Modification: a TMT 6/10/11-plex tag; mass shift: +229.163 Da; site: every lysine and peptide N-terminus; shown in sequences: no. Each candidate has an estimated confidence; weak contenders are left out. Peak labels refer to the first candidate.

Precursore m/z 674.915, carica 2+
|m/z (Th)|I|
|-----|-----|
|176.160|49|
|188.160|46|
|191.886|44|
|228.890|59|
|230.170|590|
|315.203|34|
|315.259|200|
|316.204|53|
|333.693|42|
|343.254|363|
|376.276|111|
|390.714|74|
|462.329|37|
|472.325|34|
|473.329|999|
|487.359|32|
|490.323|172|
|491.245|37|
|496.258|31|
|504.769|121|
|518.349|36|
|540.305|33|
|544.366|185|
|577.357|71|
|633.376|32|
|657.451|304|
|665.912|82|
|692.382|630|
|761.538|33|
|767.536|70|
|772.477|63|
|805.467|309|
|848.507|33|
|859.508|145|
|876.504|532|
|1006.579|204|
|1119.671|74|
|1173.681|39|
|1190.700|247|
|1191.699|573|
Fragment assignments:
473.329: y2
692.382: b4
230.170: whole tag
876.504: b6
343.254: b1
805.467: b5
657.451: y4
1006.579: y7
315.259: a1
544.366: y3
490.323: b2
859.508: y6
376.276: y1
665.912: prec-H2O(2+)
577.357: b3
772.477: y5
462.329: a2
848.507: a6
Call: LFSDLAPK, probability 99%
Monoisotopic mass: 1347.8168 Da; Cleavages seen: 7 of 7; Species: Lacticaseibacillus rhamnosus; Precursor neutral mass: 1347.815 Da; Residues the ladder does not order: none

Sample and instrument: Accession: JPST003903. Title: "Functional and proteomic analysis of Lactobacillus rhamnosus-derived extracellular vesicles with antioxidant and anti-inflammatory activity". The sample is from Lacticaseibacillus rhamnosus. Experimental condition: strain: BS-Pro-8 (KCTC 15876BP); material: bacterial vesicles (extracellular vesicles and cell-derived vesicles, pooled); method: TMT 6-plex, nano-LC C18, Orbitrap Exploris 480; tmt channels: extracellular vesicles and cell-derived vesicles. Proteolysis was carried out with trypsin. Fragmentation technique: HCD.